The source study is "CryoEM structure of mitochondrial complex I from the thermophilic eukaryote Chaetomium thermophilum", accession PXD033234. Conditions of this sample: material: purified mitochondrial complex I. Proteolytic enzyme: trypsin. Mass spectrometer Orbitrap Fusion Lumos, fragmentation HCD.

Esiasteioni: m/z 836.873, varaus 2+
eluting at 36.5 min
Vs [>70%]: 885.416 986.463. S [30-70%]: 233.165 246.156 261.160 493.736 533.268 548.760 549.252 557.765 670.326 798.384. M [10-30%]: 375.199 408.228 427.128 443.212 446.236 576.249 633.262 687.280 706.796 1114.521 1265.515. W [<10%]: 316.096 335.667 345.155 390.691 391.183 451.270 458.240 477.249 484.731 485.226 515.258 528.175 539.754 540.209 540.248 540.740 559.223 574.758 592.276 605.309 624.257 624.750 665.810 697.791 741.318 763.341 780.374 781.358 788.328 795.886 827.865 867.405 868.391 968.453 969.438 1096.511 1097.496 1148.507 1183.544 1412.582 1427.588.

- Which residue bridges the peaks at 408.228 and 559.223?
  The separation is 150.995, consistent with cysteine (C) with trioxidation at residue mass 150.994.

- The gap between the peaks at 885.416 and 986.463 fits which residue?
  The two peaks differ by 101.047; this matches threonine (T), residue mass 101.048.

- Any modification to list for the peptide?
  Yes, as follows: trioxidation on C4.

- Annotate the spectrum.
  y2 at 246.16 | y3 at 375.20 | y4 at 446.24 | y5 at 533.27 | y6 at 670.33 | y7 at 798.38 | y8 at 885.42 | y8^2 at 443.21 | y9 at 986.46 | y9^2 at 493.74 | y10 at 1114.52 | y10^2 at 557.77 | y11 at 1265.52 | y11^2 at 633.26 | y12 at 1412.58 | y12^2 at 706.80 | y13^2 at 763.34 | b2 at 261.16 | b3 at 408.23 | b4 at 559.22 | b5 at 687.28 | b6 at 788.33 | b12 at 1427.59 | y5-H2O at 515.26 | y7-H2O at 780.37 | y7-NH3 at 781.36 | y7-H2O^2 at 390.69 | y7-NH3^2 at 391.18 | y8-H2O at 867.41 | y8-NH3 at 868.39 | y9-H2O at 968.45 | y9-NH3 at 969.44 | y9-H2O^2 at 484.73 | y9-NH3^2 at 485.23 | y10-H2O at 1096.51 | y10-NH3 at 1097.50 | y10-H2O^2 at 548.76 | y10-NH3^2 at 549.25 | y11-H2O^2 at 624.26 | y11-NH3^2 at 624.75 | y12-H2O^2 at 697.79 | a2 at 233.17 | precursor-H2O^2 at 827.87 | internal-FC[Trioxidation]Q at 427.13 | internal-FC[Trioxidation]QT at 528.18 | internal-LFC[Trioxidation]Q at 540.21

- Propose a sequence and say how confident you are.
  FLFC[Trioxidation]QTSQHSAEAR - 90%

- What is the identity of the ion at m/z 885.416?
  At m/z 885.416: y8, corresponding to the last 8 residues (SQHSAEAR), charge 1+.

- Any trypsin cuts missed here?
  Missed cleavages: none.

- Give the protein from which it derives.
  NADH dehydrogenase-like protein (CTHT_0014320, G0S1P3, Chaetomium thermophilum), residues 16 to 29.